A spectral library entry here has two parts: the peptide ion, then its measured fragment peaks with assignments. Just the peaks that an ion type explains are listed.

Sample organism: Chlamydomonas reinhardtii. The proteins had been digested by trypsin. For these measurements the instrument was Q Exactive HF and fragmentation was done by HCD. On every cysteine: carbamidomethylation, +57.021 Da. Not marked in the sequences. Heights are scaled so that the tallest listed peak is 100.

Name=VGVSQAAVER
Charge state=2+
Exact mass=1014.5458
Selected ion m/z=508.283
 m/z (Th)         I Annotation
-----------------------------
  101.071        11    imm(Q)
  129.102        71        a2
  157.097        35        b2
  158.092         7    y1-NH3
  159.113        49 internal VS-CO
  175.119        51        y1
  187.108        22 internal VS
  216.098        18 internal SQ
  226.118         8 internal GVS-H2O
  244.130        14 internal GVS
  256.165        10        b3
  287.134        10    y2-NH3
  304.162         8        y2
  325.188         9    b4-H2O
  372.187         7  y7-NH3²⁺
  403.230        13        y3
  474.267        26        y4
  545.304        60        y5
  656.334        10    y6-NH3
  673.363        25        y6
  760.395       100        y7
  859.460        10        y8
  916.487        33        y9
Conf.: 99%

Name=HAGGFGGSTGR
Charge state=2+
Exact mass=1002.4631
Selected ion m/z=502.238
 m/z (Th)         I Annotation
-----------------------------
  110.072       100    imm(H)
  112.087         3 imm(R-NH3)
  157.108         2    y1-H2O
  158.092         3    y1-NH3
  175.119         9        y1
  181.108        38        a2
  209.103        58        b2
  215.114         2    y2-NH3
  248.114        11    b3-H2O
  323.146         2        b4
  493.233         5 precursor-H2O²⁺
  534.264         7        y6
  681.333         3        y7
  738.353         7        y8
  778.353         3    y9-NH3
  795.374        51        y9
  866.411        38       y10
Conf.: 99%

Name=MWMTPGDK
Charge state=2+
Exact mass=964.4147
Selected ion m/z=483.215
 m/z (Th)         I Annotation
-----------------------------
  104.053        62    imm(M)
  129.102        57    y1-H2O
  130.087        13    y1-NH3
  147.113        16        y1
  159.092        27    imm(W)
  245.111        16    y2-NH3
  270.108        14 internal PGD
  290.132        72        a2
  318.126        20        b2
  416.213       100        y4
  517.261        21        y5
  648.303        25        y6
Conf.: 99%

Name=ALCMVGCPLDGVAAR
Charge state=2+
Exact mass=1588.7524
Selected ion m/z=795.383
 m/z (Th)         I Annotation
-----------------------------
  133.043        59 imm(C(cam))
  157.134        16        a2
  175.119        23        y1
  185.129        13        b2
  211.145         9 internal PL
  246.156        12        y2
  264.083        13 internal CM-CO
  292.078        23 internal CM
  317.195        10        y3
  345.160        71        b3
  391.148        22 internal CMV
  473.283        53        y5
  476.201         9        b4
  798.442        68        y8
  958.477        18        y9
 1015.499       100       y10
 1114.567        35       y11
 1245.609        16       y12
Conf.: 99%